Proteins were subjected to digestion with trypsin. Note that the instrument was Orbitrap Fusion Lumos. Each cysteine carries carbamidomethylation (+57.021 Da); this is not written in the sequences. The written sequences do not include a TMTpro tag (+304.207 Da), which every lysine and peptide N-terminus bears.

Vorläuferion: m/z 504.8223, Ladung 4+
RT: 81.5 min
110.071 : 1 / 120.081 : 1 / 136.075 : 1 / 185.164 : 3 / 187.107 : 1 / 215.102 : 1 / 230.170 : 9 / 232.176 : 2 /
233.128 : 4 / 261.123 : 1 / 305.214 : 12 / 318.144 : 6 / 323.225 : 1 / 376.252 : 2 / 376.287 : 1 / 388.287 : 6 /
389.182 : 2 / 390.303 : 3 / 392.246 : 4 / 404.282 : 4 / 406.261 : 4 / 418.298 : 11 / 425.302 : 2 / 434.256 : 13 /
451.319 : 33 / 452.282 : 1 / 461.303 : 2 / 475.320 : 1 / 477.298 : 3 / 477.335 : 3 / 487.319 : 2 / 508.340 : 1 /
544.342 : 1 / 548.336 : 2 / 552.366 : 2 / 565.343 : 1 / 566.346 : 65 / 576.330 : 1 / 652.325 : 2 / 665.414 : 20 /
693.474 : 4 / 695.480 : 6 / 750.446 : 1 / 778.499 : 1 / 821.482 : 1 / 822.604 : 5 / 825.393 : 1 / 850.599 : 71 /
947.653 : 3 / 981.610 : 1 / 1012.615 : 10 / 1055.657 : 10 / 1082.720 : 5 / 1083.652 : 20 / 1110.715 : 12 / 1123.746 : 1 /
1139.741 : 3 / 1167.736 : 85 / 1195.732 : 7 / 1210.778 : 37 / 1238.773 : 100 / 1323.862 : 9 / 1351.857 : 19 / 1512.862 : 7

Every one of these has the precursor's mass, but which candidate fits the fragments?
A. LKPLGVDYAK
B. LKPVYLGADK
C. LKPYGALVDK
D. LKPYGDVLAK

C fits best. How many b and y ions match? 4 for A, 5 for B, 11 for C and 6 for D.

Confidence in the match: secure
Explained peaks: y1 = 451.319; y2 = 566.346; y3 = 665.414; y4 = 778.499; b1 = 418.298; b2 = 850.599; b3 = 947.653; b4 = 1110.715; b5 = 1167.736; b6 = 1238.773; b7 = 1351.857; y2-H2O = 548.336; a1 = 390.303; a2 = 822.604; a4 = 1082.720; a5 = 1139.741; a6 = 1210.778; a7 = 1323.862; internal VD-CO = 187.107; internal VD = 215.102; internal PY-CO = 233.128; internal PY = 261.123; internal PYG = 318.144; internal PYGA = 389.182; internal KPYG = 750.446; imm(Y) = 136.075; tag ion = 305.214